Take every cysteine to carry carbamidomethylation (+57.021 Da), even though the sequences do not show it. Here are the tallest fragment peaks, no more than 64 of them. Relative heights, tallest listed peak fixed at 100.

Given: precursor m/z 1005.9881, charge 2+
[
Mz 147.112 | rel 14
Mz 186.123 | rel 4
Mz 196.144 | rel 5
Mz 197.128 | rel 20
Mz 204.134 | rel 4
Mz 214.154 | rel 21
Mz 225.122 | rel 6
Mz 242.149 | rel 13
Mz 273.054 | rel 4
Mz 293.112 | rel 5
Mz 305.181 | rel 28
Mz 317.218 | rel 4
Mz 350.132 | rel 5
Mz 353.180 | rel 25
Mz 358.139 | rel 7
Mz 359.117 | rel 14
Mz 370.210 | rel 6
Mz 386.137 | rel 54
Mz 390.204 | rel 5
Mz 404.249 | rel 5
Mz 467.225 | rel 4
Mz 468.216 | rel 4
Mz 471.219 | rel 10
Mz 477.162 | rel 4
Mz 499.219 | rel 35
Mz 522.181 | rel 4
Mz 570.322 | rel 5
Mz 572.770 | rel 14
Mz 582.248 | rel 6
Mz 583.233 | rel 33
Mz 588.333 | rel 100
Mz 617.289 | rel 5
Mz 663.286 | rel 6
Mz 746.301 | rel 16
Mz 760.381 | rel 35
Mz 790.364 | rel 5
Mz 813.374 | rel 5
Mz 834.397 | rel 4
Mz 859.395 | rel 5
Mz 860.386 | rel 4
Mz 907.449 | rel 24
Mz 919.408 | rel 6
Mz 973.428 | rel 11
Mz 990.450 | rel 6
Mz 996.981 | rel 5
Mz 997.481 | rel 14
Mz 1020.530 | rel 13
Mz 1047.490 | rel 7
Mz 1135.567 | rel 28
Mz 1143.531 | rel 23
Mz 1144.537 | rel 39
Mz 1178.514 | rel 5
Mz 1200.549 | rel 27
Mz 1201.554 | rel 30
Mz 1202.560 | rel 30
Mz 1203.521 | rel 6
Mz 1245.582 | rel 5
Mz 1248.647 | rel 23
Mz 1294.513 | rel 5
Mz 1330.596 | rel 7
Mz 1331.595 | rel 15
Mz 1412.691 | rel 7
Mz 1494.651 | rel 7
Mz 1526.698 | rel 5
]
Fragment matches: 147.112 y1, 204.134 y2, 305.181 y3, 404.249 y4, 588.333 y6, 760.381 y8, 907.449 y9, 1020.530 y10, 1135.567 y11, 1248.647 y12, 242.149 b2, 370.210 b3, 186.123 y2-H2O, 570.322 y6-H2O, 225.122 b2-NH3, 353.180 b3-NH3, 467.225 b4-H2O, 582.248 b5-H2O, 583.233 b5-NH3, 746.301 b6-NH3, 973.428 b8-H2O, 214.154 a2, 996.981 prec-H2O++, 359.117 internal-QDD, 522.181 internal-QDDY
Top candidate: QIQDDYLDLFGDPSVTGK - very high, 99%
Mods: none | Precursor mass error: +1.7 ppm | Share of listed intensity explained: 50% | Cleavages seen: 12 of 17 | From protein: Farnesyl pyrophosphate synthase (FDPS, P14324) | Neutral mass: 2009.962 Da

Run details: The sample derives from Homo sapiens. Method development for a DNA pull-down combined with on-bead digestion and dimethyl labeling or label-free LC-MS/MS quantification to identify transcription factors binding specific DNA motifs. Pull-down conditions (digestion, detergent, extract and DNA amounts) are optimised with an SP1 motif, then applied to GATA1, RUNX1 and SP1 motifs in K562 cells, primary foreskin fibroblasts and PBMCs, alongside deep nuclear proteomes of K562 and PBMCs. Peptides were fragmented with HCD.